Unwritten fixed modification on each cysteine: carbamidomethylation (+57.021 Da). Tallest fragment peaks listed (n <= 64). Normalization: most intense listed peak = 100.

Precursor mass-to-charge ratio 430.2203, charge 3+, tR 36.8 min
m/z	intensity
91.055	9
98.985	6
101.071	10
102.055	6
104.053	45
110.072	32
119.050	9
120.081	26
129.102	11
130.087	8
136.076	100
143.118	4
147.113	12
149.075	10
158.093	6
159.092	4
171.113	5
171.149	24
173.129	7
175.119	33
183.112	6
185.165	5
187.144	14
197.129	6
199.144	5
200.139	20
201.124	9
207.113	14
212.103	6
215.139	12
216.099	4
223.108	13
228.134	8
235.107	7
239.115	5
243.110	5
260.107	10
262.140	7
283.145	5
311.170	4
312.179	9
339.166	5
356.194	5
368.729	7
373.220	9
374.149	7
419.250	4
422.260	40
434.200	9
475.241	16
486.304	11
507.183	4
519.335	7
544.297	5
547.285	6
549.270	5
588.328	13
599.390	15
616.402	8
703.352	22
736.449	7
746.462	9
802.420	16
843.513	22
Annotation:
175.119  y1 +R
312.179  y2 +H
475.241  y3 +Y
588.328  y4 +I
703.352  y5 +D
802.420  y6 +V
260.107  b2 +MQ
374.149  b3 +N
158.093  y1-NH3
356.194  internal-QNI
101.071  imm. Q
104.053  imm. M
110.072  imm. H
136.076  imm. Y
ID: MQNIVDIYHR, secure
Elemental formula: C56H89N17O16S
Calculated mass: 1287.6394 Da
Precursor error: -0.2 ppm
Intensity explained: 41%
Apparently also in the isolation window: VVSYTHLLPTR [z=3] - b2 199.144, y3 373.220, y4 486.304, y5 599.390, y6 736.449

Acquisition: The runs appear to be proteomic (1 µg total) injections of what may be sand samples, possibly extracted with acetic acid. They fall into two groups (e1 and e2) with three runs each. Proteins were proteolysed with trypsin. Frag. method: HCD.